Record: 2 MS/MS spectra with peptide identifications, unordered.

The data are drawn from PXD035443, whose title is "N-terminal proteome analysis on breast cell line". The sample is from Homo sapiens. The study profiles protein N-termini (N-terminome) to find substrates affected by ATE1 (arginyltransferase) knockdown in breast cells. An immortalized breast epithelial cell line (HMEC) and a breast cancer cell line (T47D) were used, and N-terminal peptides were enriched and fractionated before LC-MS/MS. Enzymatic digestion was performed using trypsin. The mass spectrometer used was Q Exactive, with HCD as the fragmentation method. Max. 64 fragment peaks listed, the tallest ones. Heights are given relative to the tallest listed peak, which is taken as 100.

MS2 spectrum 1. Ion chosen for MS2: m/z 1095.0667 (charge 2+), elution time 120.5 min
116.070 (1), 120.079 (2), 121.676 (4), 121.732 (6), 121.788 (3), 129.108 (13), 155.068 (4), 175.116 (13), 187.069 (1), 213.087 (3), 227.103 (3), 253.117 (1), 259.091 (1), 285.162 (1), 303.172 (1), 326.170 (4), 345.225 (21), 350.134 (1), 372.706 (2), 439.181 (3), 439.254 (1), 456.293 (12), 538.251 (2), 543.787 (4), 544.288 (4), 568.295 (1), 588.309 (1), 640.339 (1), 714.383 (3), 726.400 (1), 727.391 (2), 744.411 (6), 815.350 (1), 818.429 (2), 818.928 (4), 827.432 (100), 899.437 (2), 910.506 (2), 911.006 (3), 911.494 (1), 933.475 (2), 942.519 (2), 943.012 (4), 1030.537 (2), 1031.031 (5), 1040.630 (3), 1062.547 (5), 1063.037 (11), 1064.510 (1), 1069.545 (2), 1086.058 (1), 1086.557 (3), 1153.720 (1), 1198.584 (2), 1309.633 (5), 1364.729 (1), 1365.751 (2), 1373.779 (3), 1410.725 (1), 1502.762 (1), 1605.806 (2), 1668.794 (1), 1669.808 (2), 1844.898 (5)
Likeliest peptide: [Gln->pyro-Glu]-QVLPDPEVLEAVGDRQDGLR - 90%
Ion assignments: 175.116 is y1, 213.087 is internal PD, 227.103 is internal PE, 326.170 is internal LPD, 345.225 is y3, 439.181 is internal PDPE, 439.254 is internal PEVL, 538.251 is internal PDPEV, 543.787 is y10^2+, 544.288 is y10^2+ iso1, 568.295 is internal PEVLE, 588.309 is y5, 714.383 is y13^2+, 726.400 is y6-18, 727.391 is y6-17, 744.411 is y6, 818.429 is y15-18^2+, 818.928 is y15-17^2+, 827.432 is y15^2+, 899.437 is y8-17, 933.475 is y17^2+, 1030.537 is y19-18^2+, 1031.031 is y19-17^2+, 1069.545 is y10-17, 1086.058 is precursor-18^2+, 1086.557 is y10, 1198.584 is y11-17, 1410.725 is y13-17, 1844.898 is b17

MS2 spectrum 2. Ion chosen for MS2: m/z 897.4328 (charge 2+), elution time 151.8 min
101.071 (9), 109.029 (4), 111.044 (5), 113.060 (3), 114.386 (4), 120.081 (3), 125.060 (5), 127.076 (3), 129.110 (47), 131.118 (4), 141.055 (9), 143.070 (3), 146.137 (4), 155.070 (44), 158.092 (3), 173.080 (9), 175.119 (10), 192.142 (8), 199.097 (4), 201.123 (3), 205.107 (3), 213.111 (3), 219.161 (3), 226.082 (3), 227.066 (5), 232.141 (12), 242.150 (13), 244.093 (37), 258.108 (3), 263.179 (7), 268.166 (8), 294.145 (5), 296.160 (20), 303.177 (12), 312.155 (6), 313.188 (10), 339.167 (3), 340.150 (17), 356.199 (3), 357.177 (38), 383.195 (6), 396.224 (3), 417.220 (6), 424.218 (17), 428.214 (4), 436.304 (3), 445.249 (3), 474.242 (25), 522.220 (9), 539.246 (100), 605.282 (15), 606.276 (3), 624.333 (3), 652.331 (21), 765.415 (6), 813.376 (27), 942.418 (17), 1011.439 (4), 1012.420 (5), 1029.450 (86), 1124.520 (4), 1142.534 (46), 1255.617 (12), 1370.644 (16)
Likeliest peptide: [Gln->pyro-Glu]-QALQDLLSEYM[Oxidation]NNAGK - 90%
Ion assignments: 101.071 is Imm-Q, 201.123 is internal LS, 242.150 is internal LQ, 244.093 is internal QD, 268.166 is a3, 296.160 is b3, 313.188 is internal ALQ, 357.177 is internal LQD, 396.224 is a4, 424.218 is b4, 428.214 is internal ALQD, 522.220 is b5-17, 539.246 is b5, 624.333 is a6, 652.331 is b6, 765.415 is b7, 1011.439 is y9-18, 1012.420 is y9-17, 1029.450 is y9, 1124.520 is y10-18, 1142.534 is y10, 1255.617 is y11, 1370.644 is y12